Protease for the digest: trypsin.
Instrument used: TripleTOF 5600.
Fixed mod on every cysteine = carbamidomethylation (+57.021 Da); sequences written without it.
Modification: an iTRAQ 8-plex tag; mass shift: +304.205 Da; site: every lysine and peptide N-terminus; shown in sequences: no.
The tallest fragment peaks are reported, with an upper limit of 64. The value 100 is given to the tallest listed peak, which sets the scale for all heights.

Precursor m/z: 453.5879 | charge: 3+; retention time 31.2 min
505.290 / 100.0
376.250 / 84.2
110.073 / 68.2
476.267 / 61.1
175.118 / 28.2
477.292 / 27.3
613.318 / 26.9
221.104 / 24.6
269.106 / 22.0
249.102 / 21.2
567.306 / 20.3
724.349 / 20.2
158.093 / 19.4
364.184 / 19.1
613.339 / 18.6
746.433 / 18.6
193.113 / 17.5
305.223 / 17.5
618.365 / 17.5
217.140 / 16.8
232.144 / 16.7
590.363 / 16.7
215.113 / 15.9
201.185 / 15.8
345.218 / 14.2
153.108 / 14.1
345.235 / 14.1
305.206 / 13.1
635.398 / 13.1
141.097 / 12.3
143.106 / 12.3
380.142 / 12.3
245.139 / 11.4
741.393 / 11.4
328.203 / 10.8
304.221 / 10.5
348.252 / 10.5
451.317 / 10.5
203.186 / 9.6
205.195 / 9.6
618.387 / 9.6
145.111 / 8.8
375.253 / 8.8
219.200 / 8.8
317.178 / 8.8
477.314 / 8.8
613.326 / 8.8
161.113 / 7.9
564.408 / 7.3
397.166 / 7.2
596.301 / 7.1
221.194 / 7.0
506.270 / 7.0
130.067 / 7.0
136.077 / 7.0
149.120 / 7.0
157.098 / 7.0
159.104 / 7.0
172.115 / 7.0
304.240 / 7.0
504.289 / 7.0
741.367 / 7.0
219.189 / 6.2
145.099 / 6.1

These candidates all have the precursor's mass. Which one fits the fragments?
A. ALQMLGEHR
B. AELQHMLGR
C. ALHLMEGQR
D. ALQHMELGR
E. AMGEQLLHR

(B)
Totals of matched b and y ions: 2 for A, 10 for B, 2 for C, 4 for D and 2 for E.

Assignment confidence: 99%
Peaks accounted for: 505.290: b2, 376.250: b1, 110.073: immonium H, 476.267: y4, 175.118: y1, 477.292: a2, 269.106: internal HM, 724.349: y6-NH3, 158.093: y1-NH3, 746.433: b4, 232.144: y2, 215.113: y2-NH3, 345.218: y3, 741.393: y6, 328.203: y3-NH3, 348.252: a1, 618.387: b3, 613.326: y5, 397.166: internal QHM, 596.301: y5-NH3